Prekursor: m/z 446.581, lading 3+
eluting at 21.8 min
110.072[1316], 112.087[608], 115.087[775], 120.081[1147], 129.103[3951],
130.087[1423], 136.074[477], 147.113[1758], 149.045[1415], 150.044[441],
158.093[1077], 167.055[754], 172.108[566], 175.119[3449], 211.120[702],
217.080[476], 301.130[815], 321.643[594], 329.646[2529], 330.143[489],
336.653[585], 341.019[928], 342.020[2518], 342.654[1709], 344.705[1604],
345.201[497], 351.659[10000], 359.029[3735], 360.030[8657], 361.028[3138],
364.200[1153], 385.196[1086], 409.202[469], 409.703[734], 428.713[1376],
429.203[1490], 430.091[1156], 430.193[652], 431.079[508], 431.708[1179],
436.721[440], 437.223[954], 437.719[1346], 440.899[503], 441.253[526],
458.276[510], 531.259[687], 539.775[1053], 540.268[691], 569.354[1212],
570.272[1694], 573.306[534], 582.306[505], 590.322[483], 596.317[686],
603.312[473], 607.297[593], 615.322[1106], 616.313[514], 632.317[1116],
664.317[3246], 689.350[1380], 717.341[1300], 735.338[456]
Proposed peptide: (cam)-RLNKHEENLK, 30%; or other, 70%
Neutral mass: 1336.721 Da
Peak identities: y(1)-H2O at 129.103 | y(1) at 147.113 | b(5)-H2O 2+ at 344.705 | y(1)-NH3 at 130.087 | imm(H) at 110.072 | b(4) at 569.354 | y(6) 2+ at 385.196 | b(8) 2+ at 539.775 | b(8)-NH3 2+ at 531.259 | b(9) 2+ at 596.317 | imm(R-NH3) at 112.087 | b(3) at 441.253 | b(5)-NH3 2+ at 345.201

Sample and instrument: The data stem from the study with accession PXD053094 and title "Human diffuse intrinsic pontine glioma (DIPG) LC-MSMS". Organism of origin: Homo sapiens. Whole-cell lysates of DIPG cells immunoprecipitated with anti-Flag affinity gel, eluates run on SDS-PAGE, Coomassie-stained bands excised, in-gel digested and analysed by LC-MS/MS on a Q Exactive HF; database search against human UniProt at 1% FDR. The proteins underwent trypsin digestion. Spectra were acquired by HCD fragmentation; the instrument was Q Exactive HF.